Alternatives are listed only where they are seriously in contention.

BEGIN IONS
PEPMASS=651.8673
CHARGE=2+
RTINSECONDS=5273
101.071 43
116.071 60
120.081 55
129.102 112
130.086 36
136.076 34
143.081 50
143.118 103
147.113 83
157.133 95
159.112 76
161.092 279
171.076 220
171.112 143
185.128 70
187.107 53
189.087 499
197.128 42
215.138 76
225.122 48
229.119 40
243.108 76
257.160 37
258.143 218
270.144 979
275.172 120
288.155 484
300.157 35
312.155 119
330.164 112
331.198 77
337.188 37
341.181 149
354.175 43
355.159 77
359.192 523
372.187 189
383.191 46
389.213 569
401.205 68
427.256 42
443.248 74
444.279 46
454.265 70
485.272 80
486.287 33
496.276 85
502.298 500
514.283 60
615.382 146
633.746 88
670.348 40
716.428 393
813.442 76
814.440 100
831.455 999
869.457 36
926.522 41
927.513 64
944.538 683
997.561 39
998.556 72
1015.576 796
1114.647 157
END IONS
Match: TSVAIDTILNQK
Certainty: confident
Mods: none | Elemental formula: C56H99N15O20 | Theoretical neutral mass: 1301.7191 Da | Matched intensity: 91% | Bonds covered: 10 of 11 | Source protein: ATP synthase subunit alpha (atpA, A0ABM5M297) | Taxon: Bacillus atrophaeus | Residues the ladder does not order: T1-S2
Assigned peaks:
831.46: y7
270.14: b3-18
1015.58: y9
944.54: y8
389.21: y3
359.19: b4
502.30: y4
189.09: b2
288.16: b3
716.43: y6
161.09: a2
171.08: b2-18
258.14: y2-17
372.19: y3-17
1114.65: y10
341.18: b4-18
615.38: y5
171.11: internal VA
275.17: y2
312.16: internal IDT-18
330.16: internal IDT
129.10: y1-18
143.12: internal VA-28
157.13: internal AI-28
147.11: y1
485.27: y4-17
331.20: a4
813.44: y7-18
243.11: internal NQ
215.14: internal TI
159.11: internal SV-28
443.25: internal IDTI
998.56: y9-17
454.27: b5-18
185.13: internal AI
401.21: internal AIDT
927.51: y8-17
187.11: internal SV
101.07: imm(Q)
197.13: internal TI-18
926.52: y8-18
229.12: internal ID
997.56: y9-18
257.16: y2-18
130.09: y1-17
300.16: internal AID

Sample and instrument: Species: Bacillus atrophaeus ATCC 9372. Sample details: strain: ATCC 9372; material: spores; extract: SDS-PAGE single band, trypsin digest. Proteolysis: trypsin. The instrument in this experiment was Q Exactive HF.